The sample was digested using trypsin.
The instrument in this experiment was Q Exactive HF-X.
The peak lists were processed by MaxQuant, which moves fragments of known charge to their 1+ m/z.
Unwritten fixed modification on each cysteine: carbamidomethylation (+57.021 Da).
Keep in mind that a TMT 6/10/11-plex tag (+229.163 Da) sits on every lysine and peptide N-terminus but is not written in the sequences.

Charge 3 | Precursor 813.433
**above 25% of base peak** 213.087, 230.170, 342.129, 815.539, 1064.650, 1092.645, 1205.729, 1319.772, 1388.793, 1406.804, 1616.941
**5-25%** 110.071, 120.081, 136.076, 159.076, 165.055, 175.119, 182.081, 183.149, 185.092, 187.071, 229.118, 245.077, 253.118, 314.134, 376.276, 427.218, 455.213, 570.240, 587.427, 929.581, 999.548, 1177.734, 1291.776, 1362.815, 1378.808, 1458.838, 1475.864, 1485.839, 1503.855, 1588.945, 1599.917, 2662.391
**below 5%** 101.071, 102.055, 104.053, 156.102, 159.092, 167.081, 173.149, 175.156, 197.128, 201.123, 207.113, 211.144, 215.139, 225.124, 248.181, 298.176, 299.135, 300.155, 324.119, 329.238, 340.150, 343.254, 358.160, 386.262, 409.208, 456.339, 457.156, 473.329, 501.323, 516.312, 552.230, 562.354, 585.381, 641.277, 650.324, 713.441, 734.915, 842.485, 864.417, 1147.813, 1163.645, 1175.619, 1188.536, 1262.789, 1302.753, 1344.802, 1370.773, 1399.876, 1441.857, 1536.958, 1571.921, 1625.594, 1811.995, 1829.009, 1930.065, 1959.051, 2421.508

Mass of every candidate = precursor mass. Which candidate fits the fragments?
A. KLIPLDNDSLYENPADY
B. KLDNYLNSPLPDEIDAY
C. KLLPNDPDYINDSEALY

Result: B, KLDNYLNSPLPDEIDAY. Series b and y, matched ions: 2 for A, 12 for B and 2 for C.

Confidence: secure, 99%
Peak labels:
  182.081 y1
  253.118 y2
  587.427 b1
  815.539 b3
  929.581 b4
  1092.645 b5
  1205.729 b6
  1319.772 b7
  1406.804 b8
  1503.855 b9
  1616.941 b10
  1829.009 b12
  1302.753 b7-NH3
  1388.793 b8-H2O
  1485.839 b9-H2O
  1599.917 b10-NH3
  1811.995 b12-NH3
  1064.650 a5
  1177.734 a6
  1291.776 a7
  1378.808 a8
  1475.864 a9
  1588.945 a10
  159.076 int DA-CO
  167.081 int SP-H2O
  183.149 int PL-CO
  185.092 int SP
  187.071 int DA
  201.123 int LD-CO
  211.144 int PL
  213.087 int PD
  229.118 int LD
  245.077 int DE
  298.176 int SPL
  299.135 int NSP
  300.155 int IDA
  324.119 int PDE-H2O
  340.150 int DEI-H2O
  342.129 int PDE
  358.160 int DEI
  455.213 int LPDE
  570.240 int PDEID
  641.277 int PDEIDA
  102.055 imm E
  136.076 imm Y
  230.170 intact tag